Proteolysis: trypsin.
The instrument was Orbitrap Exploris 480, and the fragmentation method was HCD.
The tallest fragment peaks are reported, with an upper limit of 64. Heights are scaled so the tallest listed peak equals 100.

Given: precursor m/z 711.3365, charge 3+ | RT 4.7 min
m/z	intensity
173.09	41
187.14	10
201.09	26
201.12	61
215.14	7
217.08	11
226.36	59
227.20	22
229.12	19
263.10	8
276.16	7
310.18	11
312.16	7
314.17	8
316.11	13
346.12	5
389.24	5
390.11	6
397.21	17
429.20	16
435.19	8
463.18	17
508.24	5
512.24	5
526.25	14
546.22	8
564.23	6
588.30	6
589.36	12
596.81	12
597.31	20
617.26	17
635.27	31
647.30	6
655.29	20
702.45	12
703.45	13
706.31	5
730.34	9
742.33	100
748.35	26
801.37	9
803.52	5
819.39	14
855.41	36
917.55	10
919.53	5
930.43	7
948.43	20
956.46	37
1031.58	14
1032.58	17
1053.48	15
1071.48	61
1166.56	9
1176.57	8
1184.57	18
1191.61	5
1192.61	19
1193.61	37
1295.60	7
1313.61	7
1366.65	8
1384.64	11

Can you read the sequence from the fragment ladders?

Given a precursor m/z of 711.3365 and a charge of 3+, the neutral mass equals 2130.988 Da.

Starting from water plus a proton (19.018), the y series reads from the C-terminus:
y2 310.18: +291.16 = a gap consistent with K + Y
y3 397.21: +87.03 = S
y4 526.25: +129.04 = E
y5 655.29: +129.04 = E
y6 742.33: +87.04 = S
y7 855.41: +113.08 = L/I
y8 956.46: +101.05 = T
y9 1071.48: +115.02 = D
y10 1184.57: +113.09 = L/I
y11 1313.61: +129.04 = E
y12 1384.64: +71.03 = A
Whole peptide (MH+) minus the last y ion: 747.35 = a stretch of undetermined residues

Take a proton (1.007) as the start and read the b series from the N-terminus:
b2 173.09: +172.08 = a gap consistent with A + T
b4 435.19: +262.10 = a gap consistent with D + F, or M + M
b5 564.23: +129.04 = E
b6 635.27: +71.04 = A
b7 748.35: +113.08 = L/I
b8 819.39: +71.04 = A
b9 948.43: +129.04 = E

Result: [172.08 Da][262.10 Da]EALAELDTLSEES[291.16 Da], incomplete where a mass is shown. L is written for L/I.

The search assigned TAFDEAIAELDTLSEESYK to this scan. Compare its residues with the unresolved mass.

172.08: TA, 172.085 by calculation
262.10: FD, 262.095 by calculation
291.16: YK, 291.158 by calculation
Its calculated mass is 2130.984 Da, and the precursor gives 2130.988.

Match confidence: 0.99
Interpreted peaks: b(2) = 173.09; int TL-CO = 187.14; int EA = 201.09; int LS = 201.12; int TL = 215.14; int DT = 217.08; int LD = 229.12; int FD = 263.10; y(2) = 310.18; int EAI = 314.17; int DEA = 316.11; int SEE = 346.12; y(3) = 397.21; int DEAI = 429.20; b(4) = 435.19; int AFDE = 463.18; y(4)-H2O = 508.24; y(4) = 526.25; b(5)-H2O = 546.22; b(5) = 564.23; b(6)-H2O = 617.26; b(6) = 635.27; y(5) = 655.29; b(7)-H2O = 730.34; y(6) = 742.33; b(7) = 748.35; b(8) = 819.39; y(7) = 855.41; b(9) = 948.43; y(8) = 956.46; y(9)-H2O = 1053.48; y(9) = 1071.48; y(10)-H2O = 1166.56; y(10) = 1184.57; y(11)-H2O = 1295.60; y(11) = 1313.61; y(12)-H2O = 1366.65; y(12) = 1384.64